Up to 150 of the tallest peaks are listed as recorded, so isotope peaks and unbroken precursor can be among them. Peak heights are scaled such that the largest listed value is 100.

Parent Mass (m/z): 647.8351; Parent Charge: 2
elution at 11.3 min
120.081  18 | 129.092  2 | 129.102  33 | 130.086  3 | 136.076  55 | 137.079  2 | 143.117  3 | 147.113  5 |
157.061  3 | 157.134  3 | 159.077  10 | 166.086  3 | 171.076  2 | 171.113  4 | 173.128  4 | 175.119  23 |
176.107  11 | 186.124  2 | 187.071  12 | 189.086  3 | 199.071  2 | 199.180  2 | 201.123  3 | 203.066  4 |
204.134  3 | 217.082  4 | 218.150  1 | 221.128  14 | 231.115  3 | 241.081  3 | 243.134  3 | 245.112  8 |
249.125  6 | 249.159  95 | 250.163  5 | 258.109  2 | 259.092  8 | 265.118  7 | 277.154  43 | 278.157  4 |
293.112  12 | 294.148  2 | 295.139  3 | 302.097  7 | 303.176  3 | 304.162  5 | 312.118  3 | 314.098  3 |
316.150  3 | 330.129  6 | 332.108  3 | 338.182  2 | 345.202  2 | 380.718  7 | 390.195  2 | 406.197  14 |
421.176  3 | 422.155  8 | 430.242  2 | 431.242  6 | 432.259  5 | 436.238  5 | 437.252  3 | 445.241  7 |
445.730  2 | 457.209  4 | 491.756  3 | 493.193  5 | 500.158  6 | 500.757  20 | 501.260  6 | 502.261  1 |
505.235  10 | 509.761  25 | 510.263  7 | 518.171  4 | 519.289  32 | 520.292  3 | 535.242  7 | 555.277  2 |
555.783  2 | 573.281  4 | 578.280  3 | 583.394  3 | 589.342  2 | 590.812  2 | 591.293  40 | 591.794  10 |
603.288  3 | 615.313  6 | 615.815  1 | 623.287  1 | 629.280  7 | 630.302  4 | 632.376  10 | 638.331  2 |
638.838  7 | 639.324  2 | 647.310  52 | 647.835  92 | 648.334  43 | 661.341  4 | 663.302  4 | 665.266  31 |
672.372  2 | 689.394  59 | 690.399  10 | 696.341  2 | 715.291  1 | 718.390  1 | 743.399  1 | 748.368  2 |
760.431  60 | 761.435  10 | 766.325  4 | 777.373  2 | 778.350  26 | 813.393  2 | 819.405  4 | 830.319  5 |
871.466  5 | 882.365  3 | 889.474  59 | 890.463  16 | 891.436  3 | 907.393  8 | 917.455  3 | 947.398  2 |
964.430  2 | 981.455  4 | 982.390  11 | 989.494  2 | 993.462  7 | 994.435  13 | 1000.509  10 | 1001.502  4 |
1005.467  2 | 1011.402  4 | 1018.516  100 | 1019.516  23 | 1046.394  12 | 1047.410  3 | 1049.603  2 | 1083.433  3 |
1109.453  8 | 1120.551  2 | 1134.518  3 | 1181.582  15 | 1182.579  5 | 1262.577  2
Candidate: LYEEAGISKER (99%)
Elemental formula: C56H91N15O20; Intensity explained: 65%; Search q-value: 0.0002; Protein match: Transaldolase (Taldo1, A0A2B4SIB9); Residues: 118-128; Protein's organism: Stylophora pistillata; Order not shown by the fragments: none
Assignments: 175.119: y1 +R | 304.162: y2 +E | 432.259: y3 +K | 519.289: y4 +S | 632.376: y5 +I | 689.394: y6 +G | 345.202: y6²⁺ | 760.431: y7 +A | 380.718: y7²⁺ | 889.474: y8 +E | 445.241: y8²⁺ | 1018.516: y9 +E | 509.761: y9²⁺ | 1181.582: y10 +Y | 591.293: y10²⁺ | 277.154: b2 +LY | 406.197: b3 +E | 535.242: b4 +E | 663.302: b6 +AG | 1120.551: b10 | 672.372: y6-NH3 | 743.399: y7-NH3 | 871.466: y8-H2O | 436.238: y8-H2O²⁺ | 1000.509: y9-H2O | 500.757: y9-H2O²⁺ | 249.159: a2 | 639.324: precursor-NH3²⁺ | 647.835: precursor²⁺ | 143.117: internal GI-CO | 171.113: internal GI | 173.128: internal IS-CO | 201.123: internal IS | 241.081: internal EE-H2O | 258.109: internal EAG | 259.092: internal EE | 265.118: internal YE-CO | 293.112: internal YE | 312.118: internal EEA-H2O | 330.129: internal EEA | 422.155: internal YEE | 493.193: internal YEEA | 136.076: Y immonium | 137.079: Y immonium M+1 | 250.163: a2 M+1 | 278.157: b2 M+1 | 501.260: y9-H2O²⁺ M+1 | 510.263: y9²⁺ M+1 | 520.292: y4 M+1 | 591.794: y10²⁺ M+1 | 648.334: precursor²⁺ M+1 | 690.399: y6 M+1 | 761.435: y7 M+1 | 1019.516: y9 M+1 | 1182.579: y10 M+1
Probable second peptide in the scan: FTSEDEEYM(ox)K (2+, m/z 647.76): 147.113: y1 | 249.125: b2 | 294.148: y2 | 457.209: y3 | 715.291: y5 | 830.319: y6 | 1046.394: y8

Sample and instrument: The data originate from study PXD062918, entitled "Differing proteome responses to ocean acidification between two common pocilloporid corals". Species sampled: Stylophora pistillata. Experimental condition: material: whole body tissue; treatment: seawater pCO2 ~940 ppm; time: 62 days; medium: seawater at 28 C; method: Q Exactive HF, label-free. Digest: trypsin. Ion dissociation was performed by HCD.